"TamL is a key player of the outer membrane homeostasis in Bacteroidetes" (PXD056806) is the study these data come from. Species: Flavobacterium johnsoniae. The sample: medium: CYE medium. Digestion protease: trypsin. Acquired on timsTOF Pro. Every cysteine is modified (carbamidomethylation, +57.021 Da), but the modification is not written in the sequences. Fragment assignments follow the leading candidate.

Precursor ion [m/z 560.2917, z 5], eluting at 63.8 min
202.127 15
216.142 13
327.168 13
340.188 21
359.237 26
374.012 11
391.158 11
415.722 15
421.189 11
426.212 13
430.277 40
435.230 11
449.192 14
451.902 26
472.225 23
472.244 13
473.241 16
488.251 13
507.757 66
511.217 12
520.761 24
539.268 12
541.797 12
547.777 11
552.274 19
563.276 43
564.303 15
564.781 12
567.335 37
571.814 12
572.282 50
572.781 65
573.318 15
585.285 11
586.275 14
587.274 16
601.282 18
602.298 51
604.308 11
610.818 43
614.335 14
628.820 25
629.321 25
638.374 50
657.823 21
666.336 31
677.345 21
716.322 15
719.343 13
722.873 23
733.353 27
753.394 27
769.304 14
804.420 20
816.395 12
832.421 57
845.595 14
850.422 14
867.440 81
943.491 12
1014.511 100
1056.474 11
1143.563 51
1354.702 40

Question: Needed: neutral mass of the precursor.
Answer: Result 2796.422 Da; calc: (m/z − 1.00728) × 5.

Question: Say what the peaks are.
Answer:
359.24: y3
430.28: y4
567.34: y5
638.37: y6
753.39: y7
867.44: y8
1014.51: y9
507.76: y9++
1143.56: y10
572.28: y10++
628.82: y11++
677.35: y12++
451.90: y12+++
472.24: b4
586.28: b5
733.35: b6
832.42: b7
602.30: b10++
666.34: b11++
722.87: b12++
850.42: y8-NH3
563.28: y10-H2O++
340.19: b3-NH3
716.32: b6-NH3
943.49: b8-NH3
657.82: b11-NH3++
804.42: a7
572.78: y10++ M+1
629.32: y11++ M+1

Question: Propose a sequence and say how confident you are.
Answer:
#1 LDKDNFVKNEQLPIEFNDAHAALR, probability 99%

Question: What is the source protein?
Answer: Uncharacterized protein (SAMN05444388_11124, A0A1M5T826), residues 154 to 177.

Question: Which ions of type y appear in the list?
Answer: y3, y4, y5, y6, y7, y8, y9, y10, y11 and y12.

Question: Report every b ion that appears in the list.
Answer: b4, b5, b6, b7, b10, b11 and b12.

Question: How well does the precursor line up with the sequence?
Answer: A theoretical m/z of 560.2912 puts the error at +0.9 ppm.